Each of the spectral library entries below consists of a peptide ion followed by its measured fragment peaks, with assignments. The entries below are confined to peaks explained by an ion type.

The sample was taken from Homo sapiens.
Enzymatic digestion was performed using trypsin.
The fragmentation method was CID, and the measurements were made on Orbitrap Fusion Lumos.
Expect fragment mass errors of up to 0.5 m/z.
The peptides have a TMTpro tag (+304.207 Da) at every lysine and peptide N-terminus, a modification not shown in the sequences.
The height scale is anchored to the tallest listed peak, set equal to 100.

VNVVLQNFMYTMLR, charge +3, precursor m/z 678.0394
Peak: 288.26 / 7 "y2+"
Peak: 358.77 / 18 "b4++"
Peak: 415.37 / 19 "b5++"
Peak: 419.31 / 10 "y3+"
Peak: 518.40 / 5 "b2+"
Peak: 520.41 / 22 "y4+"
Peak: 536.56 / 24 "b7++"
Peak: 593.57 / 7 "y9-H2O++"
Peak: 602.51 / 10 "y9++"
Peak: 609.95 / 100 "b8++"
Peak: 617.47 / 24 "b3+"
Peak: 618.44 / 5 "b3+ iso1"
Peak: 659.02 / 19 "y10++"
Peak: 666.39 / 10 "y5-NH3+ or b9-H2O++"
Peak: 683.45 / 9 "y5+"
Peak: 716.54 / 41 "b4+"
Peak: 717.54 / 6 "b4+ iso1"
Peak: 756.96 / 12 "b10++"
Peak: 798.62 / 11 "b11-H2O++"
Peak: 807.67 / 16 "b11++"
Peak: 814.45 / 32 "y6+"
Peak: 815.42 / 8 "y6+ iso1"
Peak: 829.60 / 18 "b5+"
Peak: 864.11 / 20 "b12-H2O++"
Peak: 929.78 / 13 "b13++"
Peak: 957.62 / 6 "b6+"
Peak: 961.54 / 15 "y7+"
Peak: 1075.55 / 13 "y8+"
Peak: 1203.60 / 6 "y9+"
Estimated confidence: 0.99

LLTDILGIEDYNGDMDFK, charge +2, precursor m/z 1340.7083
Peak: 598.43 / 56 "y2+"
Peak: 747.48 / 95 "b4+"
Peak: 844.51 / 36 "y4+"
Peak: 860.61 / 44 "b5+"
Peak: 973.70 / 64 "b6+"
Peak: 1030.75 / 48 "b7+"
Peak: 1143.74 / 62 "b8+"
Peak: 1272.93 / 52 "b9+"
Peak: 1273.94 / 40 "b9+ iso1"
Peak: 1293.61 / 100 "y8+"
Peak: 1294.80 / 35 "y8+ iso1"
Peak: 1387.78 / 75 "b10+"
Peak: 1408.68 / 41 "y9+"
Peak: 1537.71 / 90 "y10+"
Peak: 1538.71 / 40 "y10+ iso1"
Peak: 1707.82 / 85 "y12+"
Peak: 1708.76 / 47 "y12+ iso1"
Peak: 1820.85 / 42 "y13+"
Peak: 1836.94 / 33 "b14+"
Peak: 1933.95 / 45 "y14+"
Estimated confidence: 0.99

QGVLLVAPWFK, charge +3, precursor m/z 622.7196
Peak: 408.39 / 23 "b5++"
Peak: 441.42 / 100 "y4++"
Peak: 451.36 / 71 "y1+"
Peak: 452.35 / 10 "y1+ iso1"
Peak: 457.99 / 61 "b6++"
Peak: 476.59 / 41 "y5++"
Peak: 493.41 / 60 "b7++"
Peak: 532.89 / 76 "b8-H2O++"
Peak: 541.99 / 8 "b8++"
Peak: 589.38 / 58 "b3+"
Peak: 590.21 / 16 "b3+ iso1"
Peak: 598.44 / 20 "y2+"
Peak: 702.48 / 8 "b4+"
Peak: 815.49 / 9 "b5+"
Peak: 881.55 / 49 "y4+"
Peak: 882.53 / 16 "y4+ iso1"
Peak: 914.61 / 12 "b6+"
Peak: 985.67 / 40 "b7+"
Peak: 986.62 / 16 "b7+ iso1"
Estimated confidence: 0.99

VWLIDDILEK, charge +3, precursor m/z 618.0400
Peak: 347.41 / 3 "y3++"
Peak: 404.30 / 3 "b1+"
Peak: 408.92 / 12 "b4++"
Peak: 451.41 / 35 "y1+"
Peak: 523.83 / 8 "b6++"
Peak: 566.50 / 15 "y7-H2O++"
Peak: 580.52 / 100 "y2+ or b7++"
Peak: 590.48 / 3 "b2+"
Peak: 636.89 / 31 "b8++"
Peak: 693.52 / 19 "y3+"
Peak: 694.44 / 4 "y3+ iso1"
Peak: 701.39 / 19 "b9++"
Peak: 703.53 / 6 "b3+"
Peak: 816.54 / 4 "b4+"
Peak: 1046.67 / 16 "b6+"
Peak: 1047.60 / 5 "b6+ iso1"
Peak: 1159.69 / 6 "b7+"
Peak: 1160.62 / 3 "b7+ iso1"
Estimated confidence: 0.99